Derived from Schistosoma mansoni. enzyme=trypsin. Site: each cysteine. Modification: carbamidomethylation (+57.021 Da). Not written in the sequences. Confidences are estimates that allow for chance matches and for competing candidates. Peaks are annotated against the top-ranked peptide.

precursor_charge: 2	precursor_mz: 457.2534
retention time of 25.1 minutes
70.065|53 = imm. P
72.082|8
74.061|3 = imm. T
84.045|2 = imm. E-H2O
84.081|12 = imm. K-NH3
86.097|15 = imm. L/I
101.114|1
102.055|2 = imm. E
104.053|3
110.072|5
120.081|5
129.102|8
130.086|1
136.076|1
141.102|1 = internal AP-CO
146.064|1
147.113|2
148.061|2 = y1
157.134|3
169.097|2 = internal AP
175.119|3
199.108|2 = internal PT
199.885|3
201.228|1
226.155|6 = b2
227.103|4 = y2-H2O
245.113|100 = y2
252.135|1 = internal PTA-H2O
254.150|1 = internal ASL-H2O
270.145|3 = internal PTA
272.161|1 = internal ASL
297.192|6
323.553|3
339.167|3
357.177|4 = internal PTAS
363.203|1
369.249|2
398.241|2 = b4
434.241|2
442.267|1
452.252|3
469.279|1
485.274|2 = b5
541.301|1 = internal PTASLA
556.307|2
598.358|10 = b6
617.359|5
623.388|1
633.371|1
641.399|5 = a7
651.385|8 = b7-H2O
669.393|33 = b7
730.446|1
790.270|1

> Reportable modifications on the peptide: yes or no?
None.

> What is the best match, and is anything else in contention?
{"KPTASLAPE": "confident"}